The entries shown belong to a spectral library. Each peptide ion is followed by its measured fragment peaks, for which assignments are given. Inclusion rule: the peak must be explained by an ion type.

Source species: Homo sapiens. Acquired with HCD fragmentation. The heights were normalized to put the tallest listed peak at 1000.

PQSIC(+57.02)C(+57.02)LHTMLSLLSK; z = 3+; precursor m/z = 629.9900
101.0715:193 = imm(Q);104.0538:59 = imm(M);110.0718:1000 = imm(H);129.1026:582 = y1-H2O;130.0865:435 = y1-NH3
133.0432:253 = imm(C(cam));147.1132:512 = y1;173.1289:206 = int. SI-CO;198.1240:229 = a2;199.1808:213 = int. LL-CO
201.1242:302 = int. SI;216.1333:86 = y2-H2O;226.1193:622 = b2;227.1746:62 = int. LL;234.1454:672 = y2
313.1520:75 = b3;329.1835:59 = int. QSI;347.2272:205 = y3;498.7231:80 = b8 2+;547.3472:71 = y5
614.7672:57 = b10 2+;623.9844:82 = p-H2O 3+;624.3163:298 = p-NH3 3+;671.3098:85 = b11 2+;705.8206:153 = b12-H2O 2+
731.8661:74 = y12 2+;762.3695:67 = b13-H2O 2+;831.9194:432 = y14 2+;886.9525:80 = y15-H2O 2+;887.4484:360 = y15-NH3 2+
895.9509:165 = y15 2+;1029.5829:58 = y9
Conf.: 99%

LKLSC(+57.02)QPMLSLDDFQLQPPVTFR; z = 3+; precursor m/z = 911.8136
101.0715:65 = imm(Q);120.0810:133 = imm(F);173.1290:27 = int. LS-CO;175.1189:46 = y1;201.1236:74 = int. LS
229.1194:25 = int. LD;242.1494:39 = int. QL;242.1866:30 = b2;276.1340:46 = int. FQ;294.1816:24 = int. PPV
310.1813:48 = y5 2+;322.1869:25 = y2;344.1450:24 = int. LDD;358.7085:201 = y6 2+;413.7325:29 = y7-H2O 2+
423.2368:60 = y3;619.3589:104 = y5;699.3826:30 = y6-NH3;716.4092:1000 = y6;730.3936:83 = b6
751.3724:41 = b13 2+;827.4458:63 = b7;844.4688:258 = y7;945.4760:24 = b16 2+;957.5539:199 = y8
1071.5679:86 = b9;1085.6161:64 = y9;1158.5925:30 = b10;1271.6763:35 = b11;1386.7106:34 = b12
1501.7428:39 = b13
Conf.: 99%

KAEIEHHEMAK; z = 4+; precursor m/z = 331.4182
102.0556:437 = imm(E);104.0535:118 = imm(M);110.0718:1000 = imm(H);129.1026:811 = y1-H2O;130.0867:425 = y1-NH3
147.1132:521 = y1;173.0924:145 = int. AE-CO;183.1132:231 = b2-NH3;200.1403:90 = b2;201.0868:59 = int. AE
201.1235:57 = y2-NH3;218.1503:279 = y2;249.0986:98 = int. EH-H2O;267.1084:173 = int. EH;275.1246:76 = int. HH
311.1714:52 = b3-H2O;312.1537:149 = b3-NH3;327.1623:175 = p-NH3 4+;327.4143:70 = p-NH3 4+ isotope;329.1817:184 = b3
349.1913:74 = y3;369.1754:51 = b9 3+;376.6797:157 = y6 2+;386.1569:103 = int. EHH-H2O;404.1674:56 = int. EHH
414.7050:46 = b7-NH3 2+;432.1971:127 = y7-H2O 2+;441.2012:82 = y7 2+;460.2226:51 = y4-H2O;478.2369:62 = y4
479.2262:102 = b8-NH3 2+;497.7434:86 = y8 2+;553.2592:66 = b9 2+;615.2900:128 = y5
Conf.: 99%